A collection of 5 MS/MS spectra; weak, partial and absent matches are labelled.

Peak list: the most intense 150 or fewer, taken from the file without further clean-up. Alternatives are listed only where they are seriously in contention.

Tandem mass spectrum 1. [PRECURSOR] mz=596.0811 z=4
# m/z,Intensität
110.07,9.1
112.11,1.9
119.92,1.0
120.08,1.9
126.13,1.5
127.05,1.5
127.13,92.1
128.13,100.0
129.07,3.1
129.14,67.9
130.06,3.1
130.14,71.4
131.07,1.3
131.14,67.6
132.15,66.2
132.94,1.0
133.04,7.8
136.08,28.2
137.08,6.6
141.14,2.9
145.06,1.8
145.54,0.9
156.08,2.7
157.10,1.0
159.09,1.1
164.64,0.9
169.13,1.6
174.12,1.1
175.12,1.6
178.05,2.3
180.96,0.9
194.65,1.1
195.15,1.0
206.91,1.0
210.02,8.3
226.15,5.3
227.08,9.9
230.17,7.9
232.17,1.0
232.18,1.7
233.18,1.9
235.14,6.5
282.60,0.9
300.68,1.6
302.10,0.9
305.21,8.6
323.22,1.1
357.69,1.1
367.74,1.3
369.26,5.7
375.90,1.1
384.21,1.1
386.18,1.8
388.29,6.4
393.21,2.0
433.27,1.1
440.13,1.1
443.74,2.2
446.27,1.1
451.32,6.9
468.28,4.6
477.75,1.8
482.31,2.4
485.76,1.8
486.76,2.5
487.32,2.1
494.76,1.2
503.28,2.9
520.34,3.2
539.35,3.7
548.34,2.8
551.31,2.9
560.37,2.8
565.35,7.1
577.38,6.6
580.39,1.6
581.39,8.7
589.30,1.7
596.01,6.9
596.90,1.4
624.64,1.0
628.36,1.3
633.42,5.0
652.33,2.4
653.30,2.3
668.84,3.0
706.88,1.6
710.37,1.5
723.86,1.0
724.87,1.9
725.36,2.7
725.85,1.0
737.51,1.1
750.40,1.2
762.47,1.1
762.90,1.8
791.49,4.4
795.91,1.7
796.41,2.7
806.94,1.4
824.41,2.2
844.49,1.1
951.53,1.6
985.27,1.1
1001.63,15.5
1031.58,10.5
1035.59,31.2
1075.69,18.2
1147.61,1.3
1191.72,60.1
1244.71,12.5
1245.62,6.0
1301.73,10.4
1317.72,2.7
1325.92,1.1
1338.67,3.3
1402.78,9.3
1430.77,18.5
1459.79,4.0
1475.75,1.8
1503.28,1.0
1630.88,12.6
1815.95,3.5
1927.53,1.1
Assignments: 451.32 y1 +K[TMTpro] | 520.34 y2 +S[Dehydrated] | 633.42 y3 +L | 367.74 y4^2+ +T | 791.49 y5 +G | 951.53 y6 +C[Carbamidomethyl] | 468.28 b1 +[TMTpro]-Y | 1001.63 b3 +TK[TMTpro] | 565.35 b4^2+ +Q | 1244.71 b5 +D | 1301.73 b6 +G | 1430.77 b7 +E | 795.91 b8^2+ +C[Carbamidomethyl] | 824.41 b9^2+ +G | 551.31 b2-H2O | 706.88 b7-H2O^2+ | 1402.78 a7 | 302.10 int(DGE) | 133.04 Imm-C(cam) | 136.08 Imm-Y | 305.21 whole tag | 126.13 reporter | 127.13 reporter | 128.13 reporter | 129.14 reporter | 130.14 reporter | 131.14 reporter | 132.15 reporter | 137.08 Imm-Y isotope | 796.41 b8^2+ isotope
Rank 1: [TMTpro]-YTK[TMTpro]QDGEC[Carbamidomethyl]GTLS[Dehydrated]K[TMTpro] - 0.85; or something else - 0.15
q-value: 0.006
From protein: Filaggrin-2 (FLG2, Q5D862)
Neutral mass: 2380.295 Da

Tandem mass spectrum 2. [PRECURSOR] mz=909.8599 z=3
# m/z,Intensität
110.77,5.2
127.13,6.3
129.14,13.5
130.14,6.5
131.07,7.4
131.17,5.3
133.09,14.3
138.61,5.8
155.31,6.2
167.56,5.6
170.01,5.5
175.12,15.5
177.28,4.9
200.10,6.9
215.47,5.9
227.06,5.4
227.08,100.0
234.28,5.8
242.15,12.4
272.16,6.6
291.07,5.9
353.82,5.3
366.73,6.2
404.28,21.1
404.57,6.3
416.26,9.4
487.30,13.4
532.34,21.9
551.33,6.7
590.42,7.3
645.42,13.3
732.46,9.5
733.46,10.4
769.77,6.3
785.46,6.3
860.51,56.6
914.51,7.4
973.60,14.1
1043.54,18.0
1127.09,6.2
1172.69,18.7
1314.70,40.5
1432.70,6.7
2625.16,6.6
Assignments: 175.12 y1 +R | 416.26 y3 +QI | 785.46 y6 +QLQ | 914.51 y7 +E | 1043.54 y8 +E | 1314.70 y11 +SAL | 404.28 b1 +[TMTpro]-V | 532.34 b2 +Q | 645.42 b3 +L | 732.46 b4 +S | 860.51 b5 +Q | 973.60 b6 +I | 1172.69 b8 +QA | 200.10 int(QA) | 242.15 int(QL) | 272.16 int(ISA) | 127.13 reporter | 129.14 reporter | 130.14 reporter
Rank 1: [TMTpro]-VQLSQIQAQISALEEQLQQIR - 0.90
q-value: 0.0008
From protein: Keratin, type I cytoskeletal 10 (KRT10, P13645)
Neutral mass: 2726.558 Da

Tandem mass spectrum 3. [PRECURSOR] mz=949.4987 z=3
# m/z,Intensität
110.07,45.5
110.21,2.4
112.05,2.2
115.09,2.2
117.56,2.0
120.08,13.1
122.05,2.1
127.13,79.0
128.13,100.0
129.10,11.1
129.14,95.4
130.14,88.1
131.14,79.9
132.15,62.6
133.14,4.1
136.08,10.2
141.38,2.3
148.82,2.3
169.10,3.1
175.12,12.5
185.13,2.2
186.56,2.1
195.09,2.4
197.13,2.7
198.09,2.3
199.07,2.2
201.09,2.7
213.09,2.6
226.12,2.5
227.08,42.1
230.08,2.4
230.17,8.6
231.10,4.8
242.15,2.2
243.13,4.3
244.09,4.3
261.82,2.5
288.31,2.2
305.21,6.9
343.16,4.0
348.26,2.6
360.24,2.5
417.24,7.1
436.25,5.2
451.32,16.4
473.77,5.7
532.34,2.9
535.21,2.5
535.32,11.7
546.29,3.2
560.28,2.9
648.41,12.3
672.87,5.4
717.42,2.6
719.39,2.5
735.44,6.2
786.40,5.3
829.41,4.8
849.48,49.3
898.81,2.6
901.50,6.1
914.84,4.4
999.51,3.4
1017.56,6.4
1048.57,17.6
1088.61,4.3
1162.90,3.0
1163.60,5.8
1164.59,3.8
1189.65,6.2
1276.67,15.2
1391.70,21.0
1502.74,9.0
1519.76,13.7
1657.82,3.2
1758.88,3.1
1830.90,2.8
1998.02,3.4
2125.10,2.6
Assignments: 175.12 y1 +R | 417.24 y3 +IE | 546.29 y4 +E | 901.50 y7 +LIE | 1048.57 y8 +F | 1163.60 y9 +D | 1276.67 y10 +I | 1391.70 y11 +D | 1519.76 y12 +Q | 436.25 b1 +[TMTpro]-M | 535.32 b2 +V | 648.41 b3 +I | 735.44 b4 +S | 849.48 b5 +N | 1088.61 b8 +PAA | 1189.65 b9 +T | 1502.74 y12-NH3 | 717.42 b4-H2O | 169.10 int(PA) | 243.13 int(IE) | 244.09 int(QD) | 110.07 Imm-H | 120.08 Imm-F | 305.21 whole tag | 127.13 reporter | 128.13 reporter | 129.14 reporter | 130.14 reporter | 131.14 reporter | 132.15 reporter | 133.14 reporter
Rank 1: [TMTpro]-MVISNPAATHQDIDFLIEEIER at M+1 - 0.90
From protein: Glutamate decarboxylase 2 (Gad2, Q05683)
Neutral mass: 2845.474 Da (M+1 peak)

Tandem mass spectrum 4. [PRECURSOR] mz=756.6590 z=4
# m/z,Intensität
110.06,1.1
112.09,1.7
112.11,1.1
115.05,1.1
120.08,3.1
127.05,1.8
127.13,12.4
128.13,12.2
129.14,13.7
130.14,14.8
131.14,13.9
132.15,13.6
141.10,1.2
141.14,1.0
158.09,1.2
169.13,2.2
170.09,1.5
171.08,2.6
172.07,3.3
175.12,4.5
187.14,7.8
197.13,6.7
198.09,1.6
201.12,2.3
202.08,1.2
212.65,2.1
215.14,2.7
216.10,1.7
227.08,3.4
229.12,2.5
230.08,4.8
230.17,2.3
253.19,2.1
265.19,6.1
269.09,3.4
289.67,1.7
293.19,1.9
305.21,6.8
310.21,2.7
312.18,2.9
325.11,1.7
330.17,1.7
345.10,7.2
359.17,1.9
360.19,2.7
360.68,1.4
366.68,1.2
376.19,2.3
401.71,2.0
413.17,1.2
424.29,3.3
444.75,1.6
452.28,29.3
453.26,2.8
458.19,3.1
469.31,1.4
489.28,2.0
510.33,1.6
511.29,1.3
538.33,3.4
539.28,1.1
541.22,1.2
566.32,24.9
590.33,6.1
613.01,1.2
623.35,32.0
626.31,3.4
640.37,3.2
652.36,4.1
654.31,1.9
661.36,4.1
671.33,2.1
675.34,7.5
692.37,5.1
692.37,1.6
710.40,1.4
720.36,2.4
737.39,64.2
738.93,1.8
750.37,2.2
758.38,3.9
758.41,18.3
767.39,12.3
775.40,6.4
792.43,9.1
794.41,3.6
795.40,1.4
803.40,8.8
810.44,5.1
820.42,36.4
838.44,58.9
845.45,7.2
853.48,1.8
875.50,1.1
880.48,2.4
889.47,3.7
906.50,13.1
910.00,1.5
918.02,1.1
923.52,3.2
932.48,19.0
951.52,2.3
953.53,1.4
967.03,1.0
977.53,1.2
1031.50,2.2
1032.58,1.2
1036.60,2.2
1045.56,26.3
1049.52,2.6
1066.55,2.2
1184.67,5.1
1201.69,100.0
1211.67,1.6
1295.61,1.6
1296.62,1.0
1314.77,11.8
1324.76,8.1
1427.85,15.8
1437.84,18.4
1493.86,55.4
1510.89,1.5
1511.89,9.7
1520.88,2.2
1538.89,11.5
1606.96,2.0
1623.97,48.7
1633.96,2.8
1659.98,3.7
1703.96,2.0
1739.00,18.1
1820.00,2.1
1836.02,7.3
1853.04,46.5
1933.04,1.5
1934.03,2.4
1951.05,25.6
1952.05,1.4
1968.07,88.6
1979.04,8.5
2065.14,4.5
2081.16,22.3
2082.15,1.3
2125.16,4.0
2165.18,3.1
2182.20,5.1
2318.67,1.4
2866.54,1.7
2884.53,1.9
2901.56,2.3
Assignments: no assignments
Rank 1: no reliable match
Neutral mass: 3022.607 Da

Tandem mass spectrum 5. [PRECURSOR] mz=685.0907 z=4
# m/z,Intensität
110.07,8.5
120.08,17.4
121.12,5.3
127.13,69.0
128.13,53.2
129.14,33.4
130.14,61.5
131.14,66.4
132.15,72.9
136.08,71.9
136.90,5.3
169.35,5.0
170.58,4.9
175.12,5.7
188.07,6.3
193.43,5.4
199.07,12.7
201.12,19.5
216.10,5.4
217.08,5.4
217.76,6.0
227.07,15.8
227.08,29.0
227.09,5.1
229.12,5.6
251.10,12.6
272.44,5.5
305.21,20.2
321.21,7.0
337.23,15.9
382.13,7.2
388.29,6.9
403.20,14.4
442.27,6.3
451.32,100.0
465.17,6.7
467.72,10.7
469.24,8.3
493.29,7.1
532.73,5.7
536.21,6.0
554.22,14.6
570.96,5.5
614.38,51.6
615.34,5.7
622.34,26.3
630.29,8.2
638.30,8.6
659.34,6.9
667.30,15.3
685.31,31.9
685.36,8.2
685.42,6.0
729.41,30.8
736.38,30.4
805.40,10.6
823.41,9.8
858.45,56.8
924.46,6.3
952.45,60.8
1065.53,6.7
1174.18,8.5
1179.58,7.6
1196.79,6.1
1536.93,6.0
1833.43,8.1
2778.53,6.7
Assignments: 451.32 y1 +K[TMTpro] | 614.38 y2 +Y | 729.41 y3 +D | 858.45 y4 +E | 493.29 b2 +[TMTpro]-TS | 622.34 b3 +Q[Deamidated] | 736.38 b4 +N | 823.41 b5 +S | 952.45 b6 +E | 1065.53 b7 +L | 1179.58 b8 +N | 805.40 b5-H2O | 924.46 a6 | 199.07 int(SQ[Deamidated]-H2O) | 201.12 int(DL-CO) | 217.08 int(SQ[Deamidated]) | 229.12 int(DL) | 136.08 Imm-Y | 305.21 whole tag | 127.13 reporter | 128.13 reporter | 129.14 reporter | 130.14 reporter | 131.14 reporter | 132.15 reporter
Rank 1: [TMTpro]-TSQ[Deamidated]NSELNNMQDLVEDYK[TMTpro] - 0.95; or [TMTpro]-TSQN[Deamidated]SELNNMQDLVEDYK[TMTpro] - 0.05
The doubt is over which residue is modified.
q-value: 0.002
From protein: Keratin, type II cytoskeletal 2 epidermal (KRT2, P35908)
Neutral mass: 2736.334 Da

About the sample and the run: The sample analysed here came from Rattus norvegicus. Digestion was done with trypsin. Source instrument: Orbitrap Exploris 480. Multiply charged fragments may be listed at their singly charged m/z, since the data were charge-deconvoluted.